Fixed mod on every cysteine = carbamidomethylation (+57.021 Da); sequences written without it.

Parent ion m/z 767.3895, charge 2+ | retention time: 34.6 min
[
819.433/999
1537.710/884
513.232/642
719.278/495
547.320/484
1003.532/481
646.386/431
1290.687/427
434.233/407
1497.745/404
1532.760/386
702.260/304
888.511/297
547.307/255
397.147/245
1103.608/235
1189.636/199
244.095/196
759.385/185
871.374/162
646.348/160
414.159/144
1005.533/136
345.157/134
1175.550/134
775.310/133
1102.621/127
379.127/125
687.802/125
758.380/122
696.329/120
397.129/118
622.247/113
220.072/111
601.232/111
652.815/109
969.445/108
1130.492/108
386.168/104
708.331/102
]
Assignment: DQTSVDELVITGTR
Assignment confidence: high
Modified residues: none; Theoretical neutral mass: 1532.7682 Da; Mass error: -2.5 ppm; Bonds covered: 9 of 13; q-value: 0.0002; Precursor neutral mass: 1532.764 Da; Stretches of unproven order: D1-Q2, T11-R14
Ions assigned:
mz,ion
244.095,b2
414.159,b4-H2O
434.233,y4
513.232,b5-H2O
547.320,y5
646.386,y6
758.380,precursor-H2O²⁺
775.310,b7
871.374,b8-NH3
888.511,y8
969.445,b9-H2O
1003.532,y9
1102.621,y10
1189.636,y11
1290.687,y12

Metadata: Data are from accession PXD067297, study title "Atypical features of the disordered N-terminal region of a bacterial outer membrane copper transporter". Origin (species): Caulobacter vibrioides NA1000. The sample: strain: NA1000; medium: PYE. Proteins were subjected to digestion with trypsin. Mass spectrometer: timsTOF Pro.